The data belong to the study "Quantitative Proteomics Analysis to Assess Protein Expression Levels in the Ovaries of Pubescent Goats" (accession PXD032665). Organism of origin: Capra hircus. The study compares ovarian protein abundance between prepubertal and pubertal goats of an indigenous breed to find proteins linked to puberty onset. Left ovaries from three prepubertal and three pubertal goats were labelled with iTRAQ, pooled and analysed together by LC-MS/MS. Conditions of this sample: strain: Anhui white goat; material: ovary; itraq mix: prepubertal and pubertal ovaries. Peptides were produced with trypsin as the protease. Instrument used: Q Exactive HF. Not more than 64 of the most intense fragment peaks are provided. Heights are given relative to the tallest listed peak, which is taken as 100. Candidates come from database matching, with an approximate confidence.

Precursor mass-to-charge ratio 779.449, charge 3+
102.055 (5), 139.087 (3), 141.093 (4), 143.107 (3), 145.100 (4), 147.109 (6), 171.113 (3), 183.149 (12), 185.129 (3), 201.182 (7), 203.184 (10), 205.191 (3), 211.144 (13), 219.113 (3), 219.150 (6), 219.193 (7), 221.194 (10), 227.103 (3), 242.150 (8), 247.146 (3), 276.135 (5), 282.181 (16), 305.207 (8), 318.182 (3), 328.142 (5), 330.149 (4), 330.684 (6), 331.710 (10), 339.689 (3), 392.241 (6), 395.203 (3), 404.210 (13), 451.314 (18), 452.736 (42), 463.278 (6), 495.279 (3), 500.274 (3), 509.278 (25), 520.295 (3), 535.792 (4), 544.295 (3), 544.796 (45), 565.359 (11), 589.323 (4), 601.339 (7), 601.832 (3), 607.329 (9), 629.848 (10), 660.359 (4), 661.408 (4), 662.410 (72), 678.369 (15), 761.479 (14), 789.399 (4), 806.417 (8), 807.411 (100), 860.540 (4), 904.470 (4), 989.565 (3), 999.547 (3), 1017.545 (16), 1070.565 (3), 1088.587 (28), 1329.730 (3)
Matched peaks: imm E (102.055) | internal-LG (171.113) | internal-PL-CO (183.149) | internal-LA (185.129) | internal-PL (211.144) | internal-AF (219.113) | internal-EP (227.103) | internal-ALG (242.150) | internal-GAF (276.135) | internal-PLA (282.181) | y3++ (331.710) | b1 (392.241) | y1 (451.314) | b2 (463.278) | b3 (520.295) | y2 (565.359) | b4-H2O (589.323) | b4 (607.329) | b5-H2O (660.359) | y3 (662.410) | b5 (678.369) | y4 (761.479) | b6-H2O (789.399) | b6 (807.411) | y5 (860.540) | b7 (904.470) | b8-H2O (999.547) | b8 (1017.545) | b9-H2O (1070.565) | b9 (1088.587) | b12 (1329.730)
Best candidate: (+304.21)-SAGSAEPLALGAFVVPNK(+304.21)
Probability: 0.99
Explained intensity: 60%
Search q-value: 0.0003
Order not shown by the fragments: L10-A12